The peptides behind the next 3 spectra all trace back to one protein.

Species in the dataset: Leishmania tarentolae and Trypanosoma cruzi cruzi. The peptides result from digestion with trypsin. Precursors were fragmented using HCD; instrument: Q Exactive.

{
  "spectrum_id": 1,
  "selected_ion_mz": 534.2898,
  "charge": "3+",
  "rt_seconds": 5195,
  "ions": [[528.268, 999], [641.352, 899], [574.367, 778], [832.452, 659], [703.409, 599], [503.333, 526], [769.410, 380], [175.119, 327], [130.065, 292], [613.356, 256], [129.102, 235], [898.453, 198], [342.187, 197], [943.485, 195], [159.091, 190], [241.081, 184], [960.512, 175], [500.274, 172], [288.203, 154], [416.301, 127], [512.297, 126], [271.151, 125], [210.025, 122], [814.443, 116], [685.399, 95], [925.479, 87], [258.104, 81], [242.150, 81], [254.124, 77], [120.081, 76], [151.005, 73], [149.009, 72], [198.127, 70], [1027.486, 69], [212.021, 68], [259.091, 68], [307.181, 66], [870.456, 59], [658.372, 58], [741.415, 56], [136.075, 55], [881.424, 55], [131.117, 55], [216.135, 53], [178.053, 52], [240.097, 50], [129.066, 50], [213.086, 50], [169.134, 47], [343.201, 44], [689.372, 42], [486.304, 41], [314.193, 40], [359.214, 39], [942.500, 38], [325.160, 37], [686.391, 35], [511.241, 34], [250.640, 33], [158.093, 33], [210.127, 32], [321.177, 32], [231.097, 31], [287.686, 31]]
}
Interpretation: NRAWLQEEASKLR (0.99)
Annotation: y1 at 175.119, y2 at 288.203, y3 at 416.301, y4 at 503.333, y5 at 574.367, y5++ at 287.686, y6 at 703.409, y7 at 832.452, y8 at 960.512, b2 at 271.151, b3 at 342.187, b4 at 528.268, b5 at 641.352, b5++ at 321.177, b6 at 769.410, b7 at 898.453, b8 at 1027.486, y1-NH3 at 158.093, y4-NH3 at 486.304, y6-H2O at 685.399, y6-H2O++ at 343.201, y7-H2O at 814.443, y8-H2O at 942.500, y8-NH3 at 943.485, b2-NH3 at 254.124, b3-NH3 at 325.160, b4-NH3 at 511.241, b7-NH3 at 881.424, a3 at 314.193, a4 at 500.274, a5 at 613.356, a6 at 741.415, a7 at 870.456, SK internal at 216.135, EE-CO internal at 231.097, EE-H2O internal at 241.081, LQ internal at 242.150, EE internal at 259.091, W immonium at 159.091

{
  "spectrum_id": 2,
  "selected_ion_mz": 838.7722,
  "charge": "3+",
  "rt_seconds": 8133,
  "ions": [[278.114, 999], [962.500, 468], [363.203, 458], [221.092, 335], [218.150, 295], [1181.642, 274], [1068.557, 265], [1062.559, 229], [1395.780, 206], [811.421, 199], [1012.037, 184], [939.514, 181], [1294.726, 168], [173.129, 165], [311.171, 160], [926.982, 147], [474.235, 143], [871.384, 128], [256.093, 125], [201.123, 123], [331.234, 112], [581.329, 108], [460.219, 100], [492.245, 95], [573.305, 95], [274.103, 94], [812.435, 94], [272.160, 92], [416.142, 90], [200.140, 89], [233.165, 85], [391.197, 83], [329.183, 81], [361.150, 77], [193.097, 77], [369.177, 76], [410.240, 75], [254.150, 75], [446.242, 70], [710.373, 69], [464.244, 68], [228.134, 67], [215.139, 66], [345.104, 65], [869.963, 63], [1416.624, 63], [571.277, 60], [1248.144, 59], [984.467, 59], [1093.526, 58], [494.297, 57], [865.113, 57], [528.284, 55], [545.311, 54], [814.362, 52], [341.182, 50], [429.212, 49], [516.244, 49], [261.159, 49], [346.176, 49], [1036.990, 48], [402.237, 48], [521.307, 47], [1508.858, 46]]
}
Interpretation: YGGLTVANDDLTLLEKTESYIAK (0.99)
Annotation: y2 at 218.150, y3 at 331.234, y4 at 494.297, y5 at 581.329, y6 at 710.373, y7 at 811.421, y8 at 939.514, y9 at 1068.557, y10 at 1181.642, y11 at 1294.726, y12 at 1395.780, y13 at 1508.858, y15++ at 869.963, y16++ at 926.982, y17++ at 962.500, y18++ at 1012.037, y19++ at 1062.559, b2 at 221.092, b3 at 278.114, b4 at 391.197, b5 at 492.245, y2-H2O at 200.140, y2-NH3 at 201.123, b5-H2O at 474.235, b6-H2O at 573.305, a2 at 193.097, a4 at 363.203, LT internal at 215.139, GGL internal at 228.134, GLT-H2O internal at 254.150, GLT internal at 272.160, GGLT internal at 329.183, NDD internal at 345.104, ANDD internal at 416.142

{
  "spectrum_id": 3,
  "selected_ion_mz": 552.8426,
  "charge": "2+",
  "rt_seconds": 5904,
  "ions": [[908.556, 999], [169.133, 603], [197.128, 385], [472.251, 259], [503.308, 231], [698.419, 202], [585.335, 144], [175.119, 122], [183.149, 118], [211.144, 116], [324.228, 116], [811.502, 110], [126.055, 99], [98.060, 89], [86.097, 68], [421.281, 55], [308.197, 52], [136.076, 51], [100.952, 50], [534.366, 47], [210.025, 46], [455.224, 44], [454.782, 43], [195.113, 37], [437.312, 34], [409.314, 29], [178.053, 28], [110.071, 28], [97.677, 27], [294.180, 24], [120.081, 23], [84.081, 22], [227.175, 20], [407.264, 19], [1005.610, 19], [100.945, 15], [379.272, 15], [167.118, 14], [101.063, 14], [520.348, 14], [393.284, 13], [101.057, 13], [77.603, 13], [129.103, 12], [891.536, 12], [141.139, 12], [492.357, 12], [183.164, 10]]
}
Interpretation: VPPLLIPAER (0.99)
Annotation: y1 at 175.119, y4 at 472.251, y5 at 585.335, y6 at 698.419, y7 at 811.502, y8 at 908.556, y8++ at 454.782, y9 at 1005.610, y9++ at 503.308, b2 at 197.128, b3 at 294.180, b4 at 407.264, b5 at 520.348, y4-NH3 at 455.224, y8-NH3 at 891.536, a2 at 169.133, a4 at 379.272, a5 at 492.357, PP-CO internal at 167.118, PL-CO internal at 183.149, PP internal at 195.113, PL internal at 211.144, LL internal at 227.175, PPL internal at 308.197, PLL internal at 324.228, PPLL internal at 421.281, PLLI internal at 437.312, PPLLI internal at 534.366, L/I immonium at 86.097

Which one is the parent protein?
Uncharacterized protein (LtaPh_3032500, A0A640KPI4, Leishmania tarentolae).

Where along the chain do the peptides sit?
YGGLTVANDDLTLLEKTESYIAK (159-181), VPPLLIPAER (191-200), NRAWLQEEASKLR (246-258).

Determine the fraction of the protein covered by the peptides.
Coverage 9% (46/533 residues).